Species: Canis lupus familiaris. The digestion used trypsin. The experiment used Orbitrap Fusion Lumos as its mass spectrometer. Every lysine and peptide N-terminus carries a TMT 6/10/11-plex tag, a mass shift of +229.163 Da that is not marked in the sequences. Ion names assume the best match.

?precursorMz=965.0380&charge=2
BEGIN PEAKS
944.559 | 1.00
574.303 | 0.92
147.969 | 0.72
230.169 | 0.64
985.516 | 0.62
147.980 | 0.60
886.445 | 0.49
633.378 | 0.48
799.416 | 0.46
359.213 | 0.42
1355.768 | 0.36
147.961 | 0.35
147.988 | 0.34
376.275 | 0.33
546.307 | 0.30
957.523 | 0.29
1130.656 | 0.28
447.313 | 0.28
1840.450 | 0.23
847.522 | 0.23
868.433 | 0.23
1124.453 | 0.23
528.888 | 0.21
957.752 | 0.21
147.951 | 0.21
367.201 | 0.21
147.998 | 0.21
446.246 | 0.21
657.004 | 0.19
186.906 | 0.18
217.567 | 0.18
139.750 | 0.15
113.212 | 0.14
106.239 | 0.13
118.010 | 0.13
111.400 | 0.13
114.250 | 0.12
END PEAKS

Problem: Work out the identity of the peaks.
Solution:
944.559	y7
574.303	b3
230.169	intact tag
985.516	b7
886.445	b6
633.378	y4
799.416	b5
359.213	b1
1355.768	y11
376.275	y1
546.307	a3
957.523	a7
1130.656	y9
447.313	y2
868.433	b6-H2O
446.246	b2

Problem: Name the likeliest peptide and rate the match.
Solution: ESQPQSVPLTGEAK - almost certain, 99%

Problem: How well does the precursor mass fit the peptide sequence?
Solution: The calculated m/z equals 965.0383; accordingly, the error equals -0.3 ppm.

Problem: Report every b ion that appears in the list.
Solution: b1, b2, b3, b5, b6 and b7.

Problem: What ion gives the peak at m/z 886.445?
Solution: The signal at m/z 886.445 is annotated b6: the first 6 residues (ESQPQS), charge 1+.

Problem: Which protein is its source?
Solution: ATP-dependent RNA helicase (DDX10, A0A8C0NXQ0), residues 598 to 611.